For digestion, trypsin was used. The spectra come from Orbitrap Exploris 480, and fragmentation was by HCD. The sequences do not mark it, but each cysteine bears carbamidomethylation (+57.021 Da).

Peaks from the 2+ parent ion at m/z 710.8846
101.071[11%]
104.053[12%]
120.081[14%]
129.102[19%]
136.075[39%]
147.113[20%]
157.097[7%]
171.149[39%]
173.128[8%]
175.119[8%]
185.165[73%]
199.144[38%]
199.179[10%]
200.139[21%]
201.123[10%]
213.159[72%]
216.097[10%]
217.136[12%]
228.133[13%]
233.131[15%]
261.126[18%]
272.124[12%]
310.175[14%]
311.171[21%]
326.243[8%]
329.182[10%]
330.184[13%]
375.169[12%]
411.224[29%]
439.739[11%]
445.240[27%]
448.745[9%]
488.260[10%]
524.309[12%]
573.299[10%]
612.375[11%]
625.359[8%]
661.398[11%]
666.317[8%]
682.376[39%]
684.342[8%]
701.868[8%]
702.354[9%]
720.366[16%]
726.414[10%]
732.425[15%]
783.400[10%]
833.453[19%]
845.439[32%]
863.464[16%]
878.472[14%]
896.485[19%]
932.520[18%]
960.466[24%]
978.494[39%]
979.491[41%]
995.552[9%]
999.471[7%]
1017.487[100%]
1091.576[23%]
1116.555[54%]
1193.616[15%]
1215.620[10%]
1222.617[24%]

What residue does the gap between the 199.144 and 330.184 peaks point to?
The residue mass of methionine (M) is 131.040, which matches the gap of 131.040.

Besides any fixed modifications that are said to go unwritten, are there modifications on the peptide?
No, there is none to report.

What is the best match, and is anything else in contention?
VVMLDMASVVAGTK (prob. 90%)

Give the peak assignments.
104.053: Imm-M
129.102: y1-H2O
147.113: y1
171.149: a2
199.144: b2
228.133: internal VAG
329.182: internal VAGT
330.184: b3
701.868: prec-H2O++
732.425: y8
863.464: y9
978.494: y10
979.491: y10 13C
1091.576: y11
1222.617: y12
Another precursor seems to contribute: IVISQANSTVVGDYGTITYK, 3+, precursor 710.38. Ions: b2 213.159, y2 310.175, b3 326.243, y3 411.224, y4 524.309, b6 612.375, y5 625.359, y6 682.376, b7 726.414, y7 845.439, y8 960.466, y9 1017.487, y10 1116.555, y11 1215.620